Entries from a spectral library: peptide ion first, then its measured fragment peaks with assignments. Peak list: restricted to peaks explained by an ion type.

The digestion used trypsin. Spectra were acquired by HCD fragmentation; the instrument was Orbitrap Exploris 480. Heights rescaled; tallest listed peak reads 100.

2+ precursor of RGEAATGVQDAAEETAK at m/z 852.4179
102.06 9 imm(E)
129.10 43 y1-H2O
130.09 21 y1-NH3
147.11 57 y1
173.09 6 AT internal
200.14 8 y2-H2O
201.09 10 EA internal
218.15 53 y2
244.09 7 QD internal
259.09 9 EE internal
319.20 63 y3
343.18 12 b3
430.23 9 y4-H2O
435.73 8 b9++
448.24 41 y4
485.25 22 b5
493.24 32 b10++
528.76 50 b11++
559.28 6 y5-H2O
564.28 27 b12++
577.28 27 y5
586.30 16 b6
628.80 16 b13++
643.32 12 b7
648.32 17 y6
693.32 8 b14++
714.40 11 a8
719.36 44 y7
734.84 11 b15-H2O++
735.34 16 b15-NH3++
742.39 40 b8
743.84 9 b15++
834.39 15 y8
843.41 52 prec-H2O++
843.91 100 prec-NH3++
870.44 31 b9
962.45 8 y9
968.44 7 b10-NH3
985.47 81 b10
1056.52 41 b11
1099.56 10 a12
1118.54 7 y11
1127.55 55 b12
1256.60 53 b13
1357.64 6 a14
1385.64 46 b14
1486.69 20 b15
1487.70 22 b15 isotope
1529.73 9 y16-H2O
1530.74 10 y16-H2O isotope
1557.72 22 b16
1558.74 31 b16 isotope
Confidence in the match: near certain